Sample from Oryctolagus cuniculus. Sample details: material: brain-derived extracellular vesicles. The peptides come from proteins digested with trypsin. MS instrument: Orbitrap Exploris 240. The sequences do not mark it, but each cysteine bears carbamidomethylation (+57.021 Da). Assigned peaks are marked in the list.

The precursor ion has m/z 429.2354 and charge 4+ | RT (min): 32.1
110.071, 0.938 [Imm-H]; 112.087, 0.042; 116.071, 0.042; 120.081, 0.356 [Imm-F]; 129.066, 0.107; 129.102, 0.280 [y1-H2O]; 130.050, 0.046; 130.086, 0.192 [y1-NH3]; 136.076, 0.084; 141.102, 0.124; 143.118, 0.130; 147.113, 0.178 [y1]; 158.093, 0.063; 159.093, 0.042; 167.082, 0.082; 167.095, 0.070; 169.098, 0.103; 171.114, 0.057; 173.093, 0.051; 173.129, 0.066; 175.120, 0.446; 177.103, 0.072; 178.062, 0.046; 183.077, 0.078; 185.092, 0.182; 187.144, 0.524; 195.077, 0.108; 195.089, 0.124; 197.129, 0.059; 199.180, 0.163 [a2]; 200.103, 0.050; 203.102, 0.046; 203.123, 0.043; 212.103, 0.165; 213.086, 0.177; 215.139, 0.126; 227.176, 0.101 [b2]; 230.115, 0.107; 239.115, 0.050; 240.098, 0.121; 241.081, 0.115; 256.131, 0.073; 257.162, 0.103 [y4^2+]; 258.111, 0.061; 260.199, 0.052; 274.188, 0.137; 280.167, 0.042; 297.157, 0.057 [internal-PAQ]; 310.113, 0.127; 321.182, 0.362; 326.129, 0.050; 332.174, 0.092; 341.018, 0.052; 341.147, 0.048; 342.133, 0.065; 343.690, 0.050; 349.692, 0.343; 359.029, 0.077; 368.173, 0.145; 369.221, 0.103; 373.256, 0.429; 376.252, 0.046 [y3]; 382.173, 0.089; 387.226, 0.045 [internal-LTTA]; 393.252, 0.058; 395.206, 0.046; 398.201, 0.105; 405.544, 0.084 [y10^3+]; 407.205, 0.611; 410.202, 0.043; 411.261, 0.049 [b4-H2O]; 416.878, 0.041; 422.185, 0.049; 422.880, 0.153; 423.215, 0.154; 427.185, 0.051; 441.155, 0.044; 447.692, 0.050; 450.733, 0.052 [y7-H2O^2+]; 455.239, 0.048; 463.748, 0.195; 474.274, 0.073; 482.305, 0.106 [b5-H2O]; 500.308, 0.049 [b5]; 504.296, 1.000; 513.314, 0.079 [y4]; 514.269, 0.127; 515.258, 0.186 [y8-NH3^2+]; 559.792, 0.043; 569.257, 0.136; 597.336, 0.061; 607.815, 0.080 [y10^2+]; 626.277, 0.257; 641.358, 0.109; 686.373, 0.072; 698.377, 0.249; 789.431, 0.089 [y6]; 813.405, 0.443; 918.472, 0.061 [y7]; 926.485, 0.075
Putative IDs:
1. ILTTAPAQEFEHTKK, 0.99
Mods: none
Calculated monoisotopic mass: 1712.9097 Da
Precursor error: +1.6 ppm
Intensity explained: 24%
Organism: Oryctolagus cuniculus
Measured neutral mass: 1712.912 Da
Order not shown by the fragments: T3-A5, P6-Q8, F10-E11, T13-K14
Likely interfering peptide: QETLDGHMVVR (3+), giving y1 175.120, b2 258.111, y2 274.188, y3 373.256, y4 504.296, y5 641.358, y6 698.377, y7 813.405, y8 926.485